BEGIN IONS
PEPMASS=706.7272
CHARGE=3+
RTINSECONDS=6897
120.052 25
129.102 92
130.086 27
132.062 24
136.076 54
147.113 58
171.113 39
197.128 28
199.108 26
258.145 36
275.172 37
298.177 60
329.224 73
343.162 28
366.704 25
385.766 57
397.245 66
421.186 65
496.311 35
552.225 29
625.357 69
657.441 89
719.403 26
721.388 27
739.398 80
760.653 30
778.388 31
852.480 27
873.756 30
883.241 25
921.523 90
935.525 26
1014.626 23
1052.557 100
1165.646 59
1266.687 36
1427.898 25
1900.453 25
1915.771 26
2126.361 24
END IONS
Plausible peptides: {"TPVVVENITLMC[Trioxidation]LRILQK": "85%"}
Modified residues: trioxidation on C12; Intensity explained: 77%; Bonds covered: 14 of 17; Precursor neutral mass: 2117.160 Da; Residues whose order the peaks leave open: T1-P2, R14-L16
Explained peaks: 129.102 (y1-H2O), 130.086 (y1-NH3), 147.113 (y1), 171.113 (a2), 197.128 (internal PV), 199.108 (b2), 258.145 (y2-NH3), 275.172 (y2), 298.177 (b3), 329.224 (y5++), 343.162 (internal VEN), 385.766 (y6++), 397.245 (b4), 421.186 (internal C[Trioxidation]LR), 496.311 (b5), 552.225 (internal MC[Trioxidation]LR), 625.357 (b6), 657.441 (y5), 721.388 (b7-H2O), 739.398 (b7), 852.480 (b8), 921.523 (y7), 935.525 (b9-H2O), 1052.557 (y8), 1165.646 (y9), 1266.687 (y10)

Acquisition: Protease: trypsin. Fragmentation by HCD; spectra measured on Orbitrap Exploris 480.